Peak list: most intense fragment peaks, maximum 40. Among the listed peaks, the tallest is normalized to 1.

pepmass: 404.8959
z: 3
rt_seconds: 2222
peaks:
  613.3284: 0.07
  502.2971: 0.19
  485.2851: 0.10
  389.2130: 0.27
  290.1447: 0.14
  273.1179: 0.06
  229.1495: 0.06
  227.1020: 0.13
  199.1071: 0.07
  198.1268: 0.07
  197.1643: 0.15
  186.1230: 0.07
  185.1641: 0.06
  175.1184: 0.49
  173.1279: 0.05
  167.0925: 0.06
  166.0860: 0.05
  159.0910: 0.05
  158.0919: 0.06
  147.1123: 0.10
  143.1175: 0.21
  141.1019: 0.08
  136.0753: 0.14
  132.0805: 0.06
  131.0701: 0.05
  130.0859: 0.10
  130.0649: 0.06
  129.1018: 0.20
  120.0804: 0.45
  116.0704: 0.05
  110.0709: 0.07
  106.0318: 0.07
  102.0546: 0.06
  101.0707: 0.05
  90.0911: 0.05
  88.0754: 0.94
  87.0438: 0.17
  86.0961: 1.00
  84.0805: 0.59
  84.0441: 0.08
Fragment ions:
175.1184 y1
290.1447 y2
389.2130 y3
502.2971 y4
186.1230 b1
485.2851 b3
158.0919 y1-NH3
273.1179 y2-NH3
613.3284 y5-H2O
84.0441 E-H2O immonium
84.0805 K-NH3 immonium
86.0961 L/I immonium
102.0546 E immonium
159.0910 W immonium
Suggested sequence: [+57.0215]-KWLPELVDR, 75%
Neutral mass: 1211.666 Da

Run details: Experimental condition: genotype: wild type. Protease for the digest: trypsin. Fragmented using HCD.